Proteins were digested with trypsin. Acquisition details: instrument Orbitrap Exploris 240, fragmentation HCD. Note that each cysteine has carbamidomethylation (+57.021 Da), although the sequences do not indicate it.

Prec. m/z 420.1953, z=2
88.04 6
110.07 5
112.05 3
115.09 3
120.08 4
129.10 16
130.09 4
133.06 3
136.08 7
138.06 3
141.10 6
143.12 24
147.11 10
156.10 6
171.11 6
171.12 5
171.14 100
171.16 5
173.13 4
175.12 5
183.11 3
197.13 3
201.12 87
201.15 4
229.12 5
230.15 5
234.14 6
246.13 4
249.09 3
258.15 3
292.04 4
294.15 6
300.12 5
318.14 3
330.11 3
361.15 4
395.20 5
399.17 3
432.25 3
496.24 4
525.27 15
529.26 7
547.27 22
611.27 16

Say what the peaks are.
y1 +K 147.11
y2 +M(ox) 294.15
y3 +T 395.20
y4 +T 496.24
y5 +D 611.27
b2 +DI 229.12
y1-H2O 129.10
y1-NH3 130.09
y2-CH4SO 230.15
y4-CH4SO 432.25
y5-CH4SO 547.27
a1 88.04
a2 201.12

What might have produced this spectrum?
DIDTTM(ox)K (almost certain, 99%)

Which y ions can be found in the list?
y1, y2, y3, y4 and y5.

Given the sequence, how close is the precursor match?
Error +2.2 ppm vs. calculated m/z 420.1944.

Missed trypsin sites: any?
Zero missed sites.

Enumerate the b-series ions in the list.
b2.